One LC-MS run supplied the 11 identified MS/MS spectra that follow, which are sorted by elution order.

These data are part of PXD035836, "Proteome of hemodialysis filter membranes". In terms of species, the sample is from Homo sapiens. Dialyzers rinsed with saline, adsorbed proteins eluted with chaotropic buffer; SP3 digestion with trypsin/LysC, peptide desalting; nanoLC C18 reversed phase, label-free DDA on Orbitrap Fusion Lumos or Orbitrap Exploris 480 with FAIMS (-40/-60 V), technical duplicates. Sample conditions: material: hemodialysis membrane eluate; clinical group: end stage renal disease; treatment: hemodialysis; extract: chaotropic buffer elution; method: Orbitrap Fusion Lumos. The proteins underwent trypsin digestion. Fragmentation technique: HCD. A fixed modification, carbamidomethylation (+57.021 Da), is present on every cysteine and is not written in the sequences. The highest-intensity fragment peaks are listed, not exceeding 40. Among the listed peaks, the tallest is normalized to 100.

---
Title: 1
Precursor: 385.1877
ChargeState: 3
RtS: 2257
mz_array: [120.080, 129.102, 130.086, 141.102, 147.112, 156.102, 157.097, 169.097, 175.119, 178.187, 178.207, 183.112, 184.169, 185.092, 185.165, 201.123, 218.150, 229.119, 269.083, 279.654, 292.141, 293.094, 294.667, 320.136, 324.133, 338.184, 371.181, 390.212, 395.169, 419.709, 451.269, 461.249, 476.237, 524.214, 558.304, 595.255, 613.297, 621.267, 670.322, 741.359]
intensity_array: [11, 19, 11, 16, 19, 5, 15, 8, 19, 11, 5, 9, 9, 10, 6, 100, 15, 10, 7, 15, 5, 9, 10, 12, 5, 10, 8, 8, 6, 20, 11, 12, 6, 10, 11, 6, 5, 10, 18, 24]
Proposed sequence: DLSPAGHEEAK
Probability: 99%
Mass error: +0.1 ppm | Order not fixed by the main ion series: D1-L2
Matched peaks: y1-18 = 129.102, y1-17 = 130.086, internal PA-28 = 141.102, y1 = 147.112, internal SP-28 = 157.097, internal PA = 169.097, internal SP = 185.092, a2 = 201.123, y2 = 218.150, b2 = 229.119, internal GHE = 324.133, y7^2 = 371.181, internal AGHE = 395.169, y8^2 = 419.709, y4 = 476.237, y5 = 613.297, internal PAGHEE = 621.267, y6 = 670.322, y7 = 741.359

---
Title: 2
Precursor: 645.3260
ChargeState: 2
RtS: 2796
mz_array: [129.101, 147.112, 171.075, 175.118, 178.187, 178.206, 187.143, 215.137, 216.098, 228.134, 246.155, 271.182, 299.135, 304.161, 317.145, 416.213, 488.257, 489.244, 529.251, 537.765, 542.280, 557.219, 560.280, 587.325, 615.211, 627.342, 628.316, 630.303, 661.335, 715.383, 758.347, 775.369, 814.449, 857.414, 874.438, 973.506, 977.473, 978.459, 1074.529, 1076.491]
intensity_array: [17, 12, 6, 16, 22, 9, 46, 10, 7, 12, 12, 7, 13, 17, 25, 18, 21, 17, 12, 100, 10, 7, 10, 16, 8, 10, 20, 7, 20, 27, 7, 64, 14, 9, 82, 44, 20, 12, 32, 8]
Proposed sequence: TSQVVNTANEAR
Probability: 99%
Mass error: +0.2 ppm | Order not fixed by the main ion series: T1-Q3, N9-E10
Matched peaks: b2-18 = 171.075, y1 = 175.118, internal SQ = 216.098, internal QV = 228.134, y2 = 246.155, b3-18 = 299.135, b3 = 317.145, b4 = 416.213, y4 = 489.244, y10-18^2 = 542.280, y5 = 560.280, y6 = 661.335, y7-17 = 758.347, y7 = 775.369, y8-17 = 857.414, y8 = 874.438, y9 = 973.506

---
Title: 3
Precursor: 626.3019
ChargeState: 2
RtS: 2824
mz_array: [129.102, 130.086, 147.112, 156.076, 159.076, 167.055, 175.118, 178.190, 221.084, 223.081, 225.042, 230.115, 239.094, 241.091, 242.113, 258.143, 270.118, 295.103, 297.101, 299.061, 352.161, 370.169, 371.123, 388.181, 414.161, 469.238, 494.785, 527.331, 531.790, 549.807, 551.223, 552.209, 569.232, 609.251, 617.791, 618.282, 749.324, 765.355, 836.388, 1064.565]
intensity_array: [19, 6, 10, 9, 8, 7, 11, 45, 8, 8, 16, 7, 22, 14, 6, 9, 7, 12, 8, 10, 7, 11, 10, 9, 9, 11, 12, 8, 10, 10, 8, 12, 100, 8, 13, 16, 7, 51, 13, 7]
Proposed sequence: VGTSAAPVPSDNH
Probability: 99%
Mass error: +0.1 ppm | Order not fixed by the main ion series: V1-T3, S4-A5, P7-V8, P9-D11
Matched peaks: a2 = 129.102, y1 = 156.076, internal GT = 159.076, internal SAA = 230.115, b3 = 258.143, y2 = 270.118, internal PSDN = 414.161, b6-18 = 469.238, y5-18 = 551.223, y5-17 = 552.209, y5 = 569.232, precursor-17^2 = 617.791, y7 = 765.355, y8 = 836.388

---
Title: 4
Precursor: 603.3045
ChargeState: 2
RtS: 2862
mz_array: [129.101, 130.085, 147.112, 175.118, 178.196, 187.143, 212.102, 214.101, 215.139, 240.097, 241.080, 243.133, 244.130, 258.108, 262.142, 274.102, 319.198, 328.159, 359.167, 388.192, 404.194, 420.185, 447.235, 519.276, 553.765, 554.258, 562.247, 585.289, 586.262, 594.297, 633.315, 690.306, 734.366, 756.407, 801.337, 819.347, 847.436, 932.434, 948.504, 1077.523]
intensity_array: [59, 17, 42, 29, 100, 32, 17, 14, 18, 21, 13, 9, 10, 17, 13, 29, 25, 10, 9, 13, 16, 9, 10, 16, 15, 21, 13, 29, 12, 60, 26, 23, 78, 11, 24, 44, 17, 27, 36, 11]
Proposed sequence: QETITNAETAK
Probability: 99%
Mass error: +0.7 ppm | Order not fixed by the main ion series: A7-E8, T9-A10
Matched peaks: y1-18 = 129.101, y1-17 = 130.085, y1 = 147.112, b2-18 = 240.097, b2-17 = 241.080, b2 = 258.108, y3 = 319.198, y7-17^2 = 359.167, y5 = 519.276, precursor-18^2 = 594.297, y6 = 633.315, y7 = 734.366, y8 = 847.436, y9 = 948.504, y10 = 1077.523

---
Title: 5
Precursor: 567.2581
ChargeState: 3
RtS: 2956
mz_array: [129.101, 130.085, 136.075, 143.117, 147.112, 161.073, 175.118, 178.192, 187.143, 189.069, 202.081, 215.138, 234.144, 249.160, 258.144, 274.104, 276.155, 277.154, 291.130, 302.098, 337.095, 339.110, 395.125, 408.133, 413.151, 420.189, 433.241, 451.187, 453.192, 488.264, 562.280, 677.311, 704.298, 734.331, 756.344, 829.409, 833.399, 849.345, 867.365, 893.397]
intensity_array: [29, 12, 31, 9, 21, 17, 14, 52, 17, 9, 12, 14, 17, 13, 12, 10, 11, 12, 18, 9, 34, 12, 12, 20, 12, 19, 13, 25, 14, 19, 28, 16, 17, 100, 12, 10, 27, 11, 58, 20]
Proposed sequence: GMGQKDSYVGDEAQSK
Probability: 99%
Mass error: +0.3 ppm | Order not fixed by the main ion series: G1-M2, G3-S7, A13-Q14
Matched peaks: y1-18 = 129.101, y1-17 = 130.085, Imm-Y = 136.075, y1 = 147.112, a2 = 161.073, b2 = 189.069, y2 = 234.144, internal GDE = 302.098, y4 = 433.241, y5 = 562.280, y6 = 677.311, b7 = 704.298, y7 = 734.331, y14^2 = 756.344, y8 = 833.399, b8-18 = 849.345, b8 = 867.365

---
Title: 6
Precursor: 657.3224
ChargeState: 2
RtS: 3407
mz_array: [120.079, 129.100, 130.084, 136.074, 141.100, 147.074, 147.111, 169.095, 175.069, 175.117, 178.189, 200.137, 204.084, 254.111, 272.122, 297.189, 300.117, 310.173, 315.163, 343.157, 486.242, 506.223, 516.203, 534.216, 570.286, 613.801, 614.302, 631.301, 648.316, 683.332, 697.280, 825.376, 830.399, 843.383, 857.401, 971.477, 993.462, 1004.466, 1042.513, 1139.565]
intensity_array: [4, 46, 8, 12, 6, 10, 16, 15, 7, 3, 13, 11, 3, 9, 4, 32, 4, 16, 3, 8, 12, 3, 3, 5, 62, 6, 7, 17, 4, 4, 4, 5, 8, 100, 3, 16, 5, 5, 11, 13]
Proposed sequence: SSPAKPDSSFYK
Probability: 99%
Mass error: +0.2 ppm | Order not fixed by the main ion series: P6-D7
Matched peaks: Imm-F = 120.079, y1-18 = 129.100, y1-17 = 130.084, Imm-Y = 136.074, internal PA-28 = 141.100, a2 = 147.074, y1 = 147.111, internal PA = 169.095, b2 = 175.069, internal AK = 200.137, b3-18 = 254.111, b3 = 272.122, internal PAK = 297.189, internal PDS = 300.117, y2 = 310.173, a4 = 315.163, b4 = 343.157, y8^2 = 486.242, internal PDSSF = 534.216, y10^2 = 570.286, y11^2 = 613.801, y11^2+i = 614.302, y5 = 631.301, precursor-18^2 = 648.316, b7 = 683.332, internal PDSSFY = 697.280, y7-18 = 825.376, y7 = 843.383, b9 = 857.401, y8 = 971.477, b10 = 1004.466, y9 = 1042.513, y10 = 1139.565

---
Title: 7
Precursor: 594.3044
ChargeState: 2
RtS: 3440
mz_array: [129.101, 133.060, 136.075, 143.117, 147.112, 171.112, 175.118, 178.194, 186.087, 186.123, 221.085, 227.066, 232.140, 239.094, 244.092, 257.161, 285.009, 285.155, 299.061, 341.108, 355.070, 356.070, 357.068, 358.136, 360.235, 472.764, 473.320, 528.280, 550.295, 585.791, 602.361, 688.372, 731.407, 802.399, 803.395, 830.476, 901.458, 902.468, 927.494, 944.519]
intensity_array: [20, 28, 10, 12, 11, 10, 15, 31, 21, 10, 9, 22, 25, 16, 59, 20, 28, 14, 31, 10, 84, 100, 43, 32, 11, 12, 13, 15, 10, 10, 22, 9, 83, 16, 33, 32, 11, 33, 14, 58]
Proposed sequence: DQNVEELKGR
Probability: 99%
Mass error: +0.0 ppm | Order not fixed by the main ion series: D1-Q2
Matched peaks: y1 = 175.118, internal KG = 186.123, b2-17 = 227.066, y2 = 232.140, b2 = 244.092, b3-17 = 341.108, b3 = 358.136, y3 = 360.235, y8^2 = 472.764, y4 = 473.320, y9-17^2 = 528.280, precursor-17^2 = 585.791, y5 = 602.361, y6 = 731.407, y7 = 830.476, y8-17 = 927.494, y8 = 944.519

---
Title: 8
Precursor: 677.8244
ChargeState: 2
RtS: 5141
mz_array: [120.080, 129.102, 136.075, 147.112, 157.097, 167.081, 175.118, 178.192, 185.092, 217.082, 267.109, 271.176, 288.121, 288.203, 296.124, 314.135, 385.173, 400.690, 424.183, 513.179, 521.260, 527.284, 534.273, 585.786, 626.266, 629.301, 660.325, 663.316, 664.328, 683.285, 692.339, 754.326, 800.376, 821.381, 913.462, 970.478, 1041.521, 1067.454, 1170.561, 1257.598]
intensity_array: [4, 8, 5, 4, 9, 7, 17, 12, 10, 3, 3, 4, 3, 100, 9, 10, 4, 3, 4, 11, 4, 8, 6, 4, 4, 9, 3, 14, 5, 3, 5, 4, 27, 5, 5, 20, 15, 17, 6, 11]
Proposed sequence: PSEAGLHEMDIR
Probability: 99%
Mass error: -0.3 ppm | Order not fixed by the main ion series: M9-D10
Matched peaks: a2 = 157.097, b2-18 = 167.081, y1 = 175.118, b2 = 185.092, internal SE = 217.082, internal HE = 267.109, y2-17 = 271.176, internal SEA = 288.121, y2 = 288.203, b3-18 = 296.124, b3 = 314.135, b4 = 385.173, y6^2 = 400.690, b5-18 = 424.183, internal HEMD = 513.179, y9^2 = 521.260, y4 = 534.273, y10^2 = 585.786, y11^2 = 629.301, y5 = 663.316, b7 = 692.339, y6 = 800.376, b8 = 821.381, y7 = 913.462, y8 = 970.478, y9 = 1041.521, b10 = 1067.454, y10 = 1170.561, y11 = 1257.598

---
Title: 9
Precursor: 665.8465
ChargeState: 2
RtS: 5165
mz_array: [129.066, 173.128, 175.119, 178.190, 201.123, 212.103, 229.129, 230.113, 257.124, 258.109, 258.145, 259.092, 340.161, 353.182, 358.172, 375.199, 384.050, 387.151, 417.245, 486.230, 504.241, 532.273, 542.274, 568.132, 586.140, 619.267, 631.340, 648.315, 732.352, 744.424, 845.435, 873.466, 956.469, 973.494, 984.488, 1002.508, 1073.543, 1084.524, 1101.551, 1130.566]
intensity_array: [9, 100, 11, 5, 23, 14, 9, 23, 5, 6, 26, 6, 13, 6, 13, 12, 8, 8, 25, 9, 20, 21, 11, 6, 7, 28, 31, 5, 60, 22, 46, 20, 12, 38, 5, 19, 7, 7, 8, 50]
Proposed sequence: SIGAEEIVDGNVK
Probability: 99%
Mass error: +0.6 ppm | Order not fixed by the main ion series: S1-I2, G10-K13
Matched peaks: internal GA = 129.066, a2 = 173.128, b2 = 201.123, internal GAE = 258.109, b3 = 258.145, internal EE = 259.092, internal GAEE = 387.151, y4 = 417.245, y5 = 532.273, y6 = 631.340, y7 = 744.424, y8 = 873.466, y9 = 1002.508, y10 = 1073.543, y11 = 1130.566

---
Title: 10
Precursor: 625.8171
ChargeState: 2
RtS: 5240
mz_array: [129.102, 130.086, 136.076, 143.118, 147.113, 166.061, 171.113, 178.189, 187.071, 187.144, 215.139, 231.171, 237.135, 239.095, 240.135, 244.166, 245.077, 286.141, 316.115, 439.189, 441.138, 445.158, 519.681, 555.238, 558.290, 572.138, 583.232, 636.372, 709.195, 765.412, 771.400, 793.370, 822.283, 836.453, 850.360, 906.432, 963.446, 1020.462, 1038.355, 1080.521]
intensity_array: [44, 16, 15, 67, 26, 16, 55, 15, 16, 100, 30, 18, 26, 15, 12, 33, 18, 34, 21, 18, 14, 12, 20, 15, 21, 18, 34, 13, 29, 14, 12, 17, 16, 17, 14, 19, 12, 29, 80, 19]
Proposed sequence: VADEAEKYNLV
Probability: 99%
Mass error: +0.5 ppm | Order not fixed by the main ion series: V1-A2, K7-Y8, L10-V11
Matched peaks: Imm-Y = 136.076, a2 = 143.118, b2 = 171.113, y2 = 231.171, b3 = 286.141, internal ADE = 316.115, internal DEAE = 445.158, y5 = 636.372, y6 = 765.412, y7 = 836.453, b8 = 906.432, b9 = 1020.462, y9 = 1080.521

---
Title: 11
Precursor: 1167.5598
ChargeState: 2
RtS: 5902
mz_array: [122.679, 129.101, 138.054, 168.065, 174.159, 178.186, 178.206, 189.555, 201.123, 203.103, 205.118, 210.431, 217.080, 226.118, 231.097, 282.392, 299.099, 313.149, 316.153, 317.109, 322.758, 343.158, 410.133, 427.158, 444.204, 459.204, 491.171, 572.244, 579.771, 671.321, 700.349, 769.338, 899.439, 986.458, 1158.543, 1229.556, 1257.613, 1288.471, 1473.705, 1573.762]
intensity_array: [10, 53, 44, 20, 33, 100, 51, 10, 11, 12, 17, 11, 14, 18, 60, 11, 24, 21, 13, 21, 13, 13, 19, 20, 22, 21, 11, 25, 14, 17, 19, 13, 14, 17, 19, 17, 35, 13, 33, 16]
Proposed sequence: TEIDKPSQMQVTDVQDNSISV
Probability: 90%
Mass error: -0.3 ppm | Order not fixed by the main ion series: T1-E2, I3-D4, K5-Q8, M9-Q10, T12-D13, V14-I19, S20-V21
Matched peaks: a2 = 203.103, y2 = 205.118, b2 = 231.097, internal DNS-18 = 299.099, internal PSQ = 313.149, internal DNS = 317.109, internal DVQ = 343.158, internal QVTD = 444.204, b4 = 459.204, internal PSQMQ = 572.244, b10^2 = 579.771, b12-17^2 = 671.321, b8 = 899.439, b10 = 1158.543, b11 = 1257.613, b13 = 1473.705